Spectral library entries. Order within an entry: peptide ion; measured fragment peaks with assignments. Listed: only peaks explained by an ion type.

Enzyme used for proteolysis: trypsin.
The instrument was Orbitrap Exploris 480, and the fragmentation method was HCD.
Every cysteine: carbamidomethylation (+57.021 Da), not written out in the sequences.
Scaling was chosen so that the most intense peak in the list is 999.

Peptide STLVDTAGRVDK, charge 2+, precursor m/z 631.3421
129.102 178 y1-H2O
130.086 73 y1-NH3
147.113 178 y1
161.092 97 a2
171.076 74 b2-H2O
185.165 103 int(LV-CO)
187.144 29 int(TL-CO)
189.087 216 b2
213.160 47 int(LV)
215.103 32 int(VD)
215.139 28 int(TL)
262.139 60 y2
284.160 652 b3-H2O
302.171 293 b3
328.186 55 int(LVD)
361.207 21 y3
373.244 45 a4
373.713 21 y7 2+
401.240 74 b4
431.225 45 y8 2+
480.759 141 y9 2+
516.266 34 b5
537.301 256 y10 2+
574.331 135 y5
587.824 55 y11 2+
622.335 116 p-H2O 2+
645.368 171 y6
728.403 24 y7-H2O
746.415 372 y7
843.431 74 y8-H2O
844.422 66 y8-NH3
861.442 999 y8
901.478 33 b9
942.496 40 y9-H2O
960.511 551 y9
1000.542 30 b10
1073.595 153 y10
1115.570 80 b11
ID confidence: 99%

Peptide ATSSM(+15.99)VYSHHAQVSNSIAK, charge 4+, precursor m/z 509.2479
110.071 172 Imm-H
129.102 697 y1-H2O
130.086 308 y1-NH3
136.076 999 Imm-Y
145.097 671 a2
147.076 115 int(SS-CO)
147.113 688 y1
155.081 106 b2-H2O
161.092 94 int(TS-CO)
171.076 65 int(TS-H2O)
173.092 393 b2
175.071 91 int(SS)
189.087 68 int(TS)
200.139 70 y2-H2O
218.150 266 y2
225.098 56 int(SH)
235.075 69 int(SM(+15.99))
251.102 93 int(YS)
258.144 79 y5-NH3 2+
322.106 108 int(SSM(+15.99))
418.262 53 y4
527.786 143 y10 2+
532.311 69 y5
563.279 98 y15 3+
592.290 184 y16 3+
596.318 126 y11 2+
619.343 203 y6
621.299 326 y17 3+
639.831 287 y12 2+
654.984 109 y18 3+
712.848 60 y13-NH3 2+
718.411 127 y7
721.362 560 y13 2+
770.896 409 y14 2+
812.415 87 y15-CH4SO 2+
812.917 98 y15-CH4SO 2+ isotope
843.376 66 b16-H2O 2+
844.409 155 y15 2+
846.471 102 y8
855.931 62 y16-CH4SO 2+
856.434 72 y16-CH4SO 2+ isotope
887.933 96 y16 2+
917.505 165 y9
1054.564 114 y10
ID confidence: 99%